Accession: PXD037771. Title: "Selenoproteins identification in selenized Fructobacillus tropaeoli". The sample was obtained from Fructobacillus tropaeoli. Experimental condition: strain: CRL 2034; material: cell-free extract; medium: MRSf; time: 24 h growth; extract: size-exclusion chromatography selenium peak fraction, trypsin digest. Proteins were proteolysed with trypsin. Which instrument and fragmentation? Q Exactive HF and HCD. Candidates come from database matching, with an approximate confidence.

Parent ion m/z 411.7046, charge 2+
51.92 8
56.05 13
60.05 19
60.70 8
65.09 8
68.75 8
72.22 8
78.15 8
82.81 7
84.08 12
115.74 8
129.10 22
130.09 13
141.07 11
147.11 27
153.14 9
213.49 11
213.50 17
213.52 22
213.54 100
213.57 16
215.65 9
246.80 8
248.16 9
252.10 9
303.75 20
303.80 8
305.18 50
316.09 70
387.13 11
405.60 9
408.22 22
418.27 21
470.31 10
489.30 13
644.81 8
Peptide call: EGM[+15.9949]AIGTK
Confidence in the match: 99%
Lower-ranked matches: -
Mods: oxidation on M3
Chemical formula: C33H59N9O13S
Calculated mass: 821.3953 Da
Mass error: -0.8 ppm
Share of listed intensity explained: 39%
Cleavages seen: 5 of 7
Protein: Large ribosomal subunit protein uL5 (rplE, A0A3F3HBK9)
Observed mass: 821.395 Da
Order not shown by the fragments: E1-M3
Peak identities:
51.92 8 ?
56.05 13 ?
60.05 19 ?
60.70 8 ?
65.09 8 ?
68.75 8 ?
72.22 8 ?
78.15 8 ?
82.81 7 ?
84.08 12 immonium K-NH3
115.74 8 ?
129.10 22 y1-H2O
130.09 13 y1-NH3
141.07 11 ?
147.11 27 y1
153.14 9 ?
213.49 11 ?
213.50 17 ?
213.52 22 ?
213.54 100 ?
213.57 16 ?
215.65 9 ?
246.80 8 ?
248.16 9 y2
252.10 9 ?
303.75 20 ?
303.80 8 ?
305.18 50 y3
316.09 70 b3-H2O
387.13 11 b4-H2O
405.60 9 ?
408.22 22 ?
418.27 21 y4
470.31 10 ?
489.30 13 y5
644.81 8 ?